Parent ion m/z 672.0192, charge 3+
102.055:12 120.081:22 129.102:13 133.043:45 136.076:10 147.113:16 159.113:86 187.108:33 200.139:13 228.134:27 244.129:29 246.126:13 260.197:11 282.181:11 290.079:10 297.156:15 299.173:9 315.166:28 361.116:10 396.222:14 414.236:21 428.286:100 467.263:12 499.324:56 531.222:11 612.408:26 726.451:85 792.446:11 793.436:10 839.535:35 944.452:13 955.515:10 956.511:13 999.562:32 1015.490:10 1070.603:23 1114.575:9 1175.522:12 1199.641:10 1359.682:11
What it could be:
1. SVGAVAGLC(cam)EAC(cam)INIAPALK | high
Mods: carbamidomethylation on C9 and carbamidomethylation on C12 | Elemental formula: C86H148N24O27S2 | Calculated mass: 2013.0387 Da | Mass error: -1.5 ppm | Intensity explained: 88% | Bonds covered: 15 of 19 | Measured neutral mass: 2013.036 Da | Order taken from the database: S1-V2, A6-L8, P17-A18
Marked peaks:
102.055 12 imm. E
120.081 22 ?
129.102 13 y1-H2O
133.043 45 imm. C(cam)
136.076 10 ?
147.113 16 y1
159.113 86 a2
187.108 33 b2
200.139 13 internal IN-CO
228.134 27 internal IN
244.129 29 b3
246.126 13 ?
260.197 11 y2
282.181 11 internal IAP
290.079 10 internal C(cam)E
297.156 15 b4-H2O
299.173 9 internal NIA
315.166 28 b4
361.116 10 internal C(cam)EA
396.222 14 b5-H2O
414.236 21 b5
428.286 100 y4
467.263 12 b6-H2O
499.324 56 y5
531.222 11 ?
612.408 26 y6
726.451 85 y7
792.446 11 ?
793.436 10 ?
839.535 35 y8
944.452 13 b10
955.515 10 ?
956.511 13 ?
999.562 32 y9
1015.490 10 b11
1070.603 23 y10
1114.575 9 ?
1175.522 12 b12
1199.641 10 y11
1359.682 11 y12

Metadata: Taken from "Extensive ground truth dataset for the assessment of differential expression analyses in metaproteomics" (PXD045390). The digest was prepared with trypsin. Mass spectrometer Orbitrap Exploris 480, fragmentation HCD.